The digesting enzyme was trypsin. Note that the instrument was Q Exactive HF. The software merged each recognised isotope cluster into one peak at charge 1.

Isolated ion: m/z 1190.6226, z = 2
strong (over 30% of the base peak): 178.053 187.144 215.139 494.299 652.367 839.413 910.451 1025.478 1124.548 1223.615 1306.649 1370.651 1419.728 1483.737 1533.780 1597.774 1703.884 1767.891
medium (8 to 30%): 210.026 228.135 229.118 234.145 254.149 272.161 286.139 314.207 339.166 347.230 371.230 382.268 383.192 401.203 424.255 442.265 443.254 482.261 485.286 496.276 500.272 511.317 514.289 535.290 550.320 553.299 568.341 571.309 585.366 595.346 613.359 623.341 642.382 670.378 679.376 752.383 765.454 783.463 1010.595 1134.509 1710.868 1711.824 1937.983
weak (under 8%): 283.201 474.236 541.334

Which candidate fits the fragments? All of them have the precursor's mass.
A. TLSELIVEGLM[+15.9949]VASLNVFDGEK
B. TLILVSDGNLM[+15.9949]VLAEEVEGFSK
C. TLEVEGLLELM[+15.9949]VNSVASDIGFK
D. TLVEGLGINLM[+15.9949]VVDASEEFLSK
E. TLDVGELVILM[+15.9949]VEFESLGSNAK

It's D: TLVEGLGINLM[+15.9949]VVDASEEFLSK.

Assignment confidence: 0.99
Annotated peaks:
y2	234.145
y3	347.230
y4	494.299
y5	623.341
y6	752.383
y7	839.413
y8	910.451
y9	1025.478
y10	1124.548
y11	1223.615
y12	1370.651
y13	1483.737
y14	1597.774
y15	1710.868
y16	1767.891
y18	1937.983
b2	215.139
b3	314.207
b4	443.254
b5	500.272
b6	613.359
b7	670.378
b8	783.463
b10	1010.595
y12-CH4SO	1306.649
y14-CH4SO	1533.780
y16-CH4SO	1703.884
b5-H2O	482.261
b6-H2O	595.346
b7-H2O	652.367
b8-H2O	765.454
a2	187.144
a7	642.382
int IN	228.135
int VE	229.118
int VEG	286.139
int NLM[+15.9949]V	474.236